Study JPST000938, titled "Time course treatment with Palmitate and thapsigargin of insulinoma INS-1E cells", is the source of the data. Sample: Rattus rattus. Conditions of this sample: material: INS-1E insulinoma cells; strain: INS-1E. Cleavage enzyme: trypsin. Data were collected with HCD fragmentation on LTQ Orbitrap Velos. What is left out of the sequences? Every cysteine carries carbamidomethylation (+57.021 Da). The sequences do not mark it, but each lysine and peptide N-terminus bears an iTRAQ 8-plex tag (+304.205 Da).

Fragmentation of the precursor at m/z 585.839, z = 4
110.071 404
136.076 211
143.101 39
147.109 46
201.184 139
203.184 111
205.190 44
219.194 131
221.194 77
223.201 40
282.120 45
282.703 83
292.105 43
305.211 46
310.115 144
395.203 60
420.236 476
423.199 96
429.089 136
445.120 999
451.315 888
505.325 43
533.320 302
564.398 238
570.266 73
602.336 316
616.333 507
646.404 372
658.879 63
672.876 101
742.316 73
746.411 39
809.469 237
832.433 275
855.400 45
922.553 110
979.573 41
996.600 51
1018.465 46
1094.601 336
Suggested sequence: DILYIGDHIFGDILK
Estimated confidence: firm, 99%
Modified residues: only the fixed ones; Elemental formula: C96[13C]14H174N24[15N]2O29; Monoisotopic mass: 2339.3350 Da; Cleavages seen: 13 of 14; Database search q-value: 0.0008; From protein: Cytosolic purine 5'-nucleotidase (Nt5c2, D3ZMY7); Precursor neutral mass: 2339.327 Da; Order taken from the database: G11-D12
Fragment assignments: 451.315: y1 +K, 564.398: y2 +L, 282.703: y2(2+), 996.600: y6, 420.236: b1 +D, 533.320: b2 +I, 646.404: b3 +L, 809.469: b4 +Y, 922.553: b5 +I, 979.573: b6 +G, 1094.601: b7 +D, 616.333: b8(2+) +H, 672.876: b9(2+) +I, 746.411: b10(2+) +F, 832.433: b12(2+) +GD, 505.325: a2, 310.115: internal GDH, 423.199: internal IGDH, 110.071: immonium H, 136.076: immonium Y, 305.211: intact tag